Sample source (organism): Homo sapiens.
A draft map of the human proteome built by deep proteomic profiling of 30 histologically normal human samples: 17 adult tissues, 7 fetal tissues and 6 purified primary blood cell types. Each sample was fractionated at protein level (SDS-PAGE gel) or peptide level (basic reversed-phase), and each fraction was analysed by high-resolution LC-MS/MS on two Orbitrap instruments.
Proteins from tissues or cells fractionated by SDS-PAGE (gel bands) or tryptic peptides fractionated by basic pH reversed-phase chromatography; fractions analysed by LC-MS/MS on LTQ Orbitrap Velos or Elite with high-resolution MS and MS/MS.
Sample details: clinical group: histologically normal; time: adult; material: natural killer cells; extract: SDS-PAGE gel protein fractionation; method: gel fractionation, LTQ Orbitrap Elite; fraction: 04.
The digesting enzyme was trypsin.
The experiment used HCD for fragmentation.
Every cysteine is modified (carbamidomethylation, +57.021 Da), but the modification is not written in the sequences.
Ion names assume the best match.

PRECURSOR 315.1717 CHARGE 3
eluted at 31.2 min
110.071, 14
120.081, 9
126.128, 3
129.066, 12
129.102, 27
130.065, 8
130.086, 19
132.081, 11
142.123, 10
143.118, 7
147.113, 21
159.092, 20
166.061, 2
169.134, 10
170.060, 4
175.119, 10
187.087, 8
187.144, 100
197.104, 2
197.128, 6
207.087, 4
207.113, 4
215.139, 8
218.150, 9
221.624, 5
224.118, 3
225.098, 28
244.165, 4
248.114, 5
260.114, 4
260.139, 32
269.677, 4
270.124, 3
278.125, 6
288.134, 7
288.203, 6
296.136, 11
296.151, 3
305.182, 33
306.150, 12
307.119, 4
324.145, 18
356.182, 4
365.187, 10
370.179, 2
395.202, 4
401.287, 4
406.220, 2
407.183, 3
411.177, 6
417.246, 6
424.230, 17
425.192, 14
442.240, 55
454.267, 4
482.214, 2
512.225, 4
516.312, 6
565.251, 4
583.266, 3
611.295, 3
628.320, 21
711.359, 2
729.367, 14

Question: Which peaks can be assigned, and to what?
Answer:
187.144  a2
442.240  y4
305.182  y3
260.139  int(TW-28)
225.098  int(HS)
129.102  y1-18
628.320  y5
147.113  y1
159.092  imm. W
130.086  y1-17
324.145  int(WH)
424.230  y4-18
110.071  imm. H
729.367  y6
425.192  int(TWH)
306.150  y5-17^2+
296.136  int(HSA)
365.187  y6^2+
218.150  y2
215.139  b2
288.134  int(TW)
278.125  int(HSA-18)
197.128  b2-18
411.177  int(WHS)
221.624  y4^2+
207.087  int(HS-18)
512.225  int(TWHS)
356.182  y6-18^2+
270.124  int(TW-18)
407.183  int(TWH-18)
296.151  int(WH-28)
611.295  y5-17
711.359  y6-18
197.104  int(HS-28)
482.214  int(WHSA)

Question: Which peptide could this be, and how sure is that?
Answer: TLTWHSAK
P(correct): 99%

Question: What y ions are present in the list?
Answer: y1, y2, y3, y4, y5 and y6.

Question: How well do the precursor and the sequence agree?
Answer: Computed m/z 315.1714, giving +1.0 ppm error.